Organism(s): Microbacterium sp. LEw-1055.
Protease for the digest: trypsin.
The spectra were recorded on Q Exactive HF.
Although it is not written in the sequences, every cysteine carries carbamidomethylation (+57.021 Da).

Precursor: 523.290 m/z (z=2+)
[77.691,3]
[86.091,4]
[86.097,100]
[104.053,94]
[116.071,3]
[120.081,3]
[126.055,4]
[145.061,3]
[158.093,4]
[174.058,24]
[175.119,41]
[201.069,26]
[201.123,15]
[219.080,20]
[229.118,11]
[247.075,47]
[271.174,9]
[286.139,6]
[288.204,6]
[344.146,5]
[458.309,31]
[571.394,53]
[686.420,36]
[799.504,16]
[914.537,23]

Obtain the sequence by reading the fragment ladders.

The 2+ precursor at m/z 523.290 corresponds to a neutral mass of 1044.565 Da.

The y-ion series, read from the C-terminus, with a start of 19.018 (water plus a proton):
y1 175.119: +156.101 = R
y2 288.204: +113.085 = L/I
y4 458.309: +170.105 = a gap consistent with A + V, or G + L/I
y5 571.394: +113.085 = L/I
y6 686.420: +115.026 = D
y7 799.504: +113.084 = L/I
y8 914.537: +115.033 = D
Remainder from the last y ion to MH+: 131.04 = M

These singly charged ions give only part of the sequence: MDLDL[170.105]LR. Leu and Ile weigh the same, so both are written L.

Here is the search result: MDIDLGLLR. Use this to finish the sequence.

170.105 = GL (calculated 170.106)
Whole peptide: calculated 1044.564 Da, measured 1044.565.

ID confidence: 99%
Peaks accounted for:
86.097 → Imm-L/I
104.053 → Imm-M
158.093 → y1-17
175.119 → y1
201.123 → internal DI-28
219.080 → a2
229.118 → internal DI
247.075 → b2
271.174 → y2-17
286.139 → internal DLG
288.204 → y2
344.146 → internal DID
458.309 → y4
571.394 → y5
686.420 → y6
799.504 → y7
914.537 → y8